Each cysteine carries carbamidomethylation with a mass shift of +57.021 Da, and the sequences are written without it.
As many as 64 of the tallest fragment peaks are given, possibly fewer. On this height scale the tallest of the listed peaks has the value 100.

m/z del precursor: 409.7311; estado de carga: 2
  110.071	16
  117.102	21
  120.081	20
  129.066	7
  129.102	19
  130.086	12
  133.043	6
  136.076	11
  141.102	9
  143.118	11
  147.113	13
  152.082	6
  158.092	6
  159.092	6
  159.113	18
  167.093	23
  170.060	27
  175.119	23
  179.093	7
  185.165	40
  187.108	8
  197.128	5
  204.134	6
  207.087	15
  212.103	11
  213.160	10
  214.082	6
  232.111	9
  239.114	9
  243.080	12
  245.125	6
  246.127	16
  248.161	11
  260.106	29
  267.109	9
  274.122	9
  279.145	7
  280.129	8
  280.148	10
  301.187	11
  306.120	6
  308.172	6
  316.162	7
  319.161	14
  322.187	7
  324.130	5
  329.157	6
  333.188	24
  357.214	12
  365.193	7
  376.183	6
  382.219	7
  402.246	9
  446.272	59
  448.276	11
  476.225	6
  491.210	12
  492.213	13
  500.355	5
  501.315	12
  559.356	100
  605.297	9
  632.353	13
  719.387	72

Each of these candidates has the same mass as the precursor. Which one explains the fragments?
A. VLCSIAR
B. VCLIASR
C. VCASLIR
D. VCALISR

Candidate B. Match counts for b and y ions: 4 for A, 6 for B, 4 for C and 4 for D.

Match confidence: 99%
Fragment ions:
* 133.043 = C(cam) immonium
* 158.092 = y(1)-NH3+
* 175.119 = y(1)+
* 232.111 = a(2)+
* 245.125 = y(2)-NH3+
* 260.106 = b(2)+
* 316.162 = y(3)-NH3+
* 333.188 = y(3)+
* 446.272 = y(4)+
* 559.356 = y(5)+
* 719.387 = y(6)+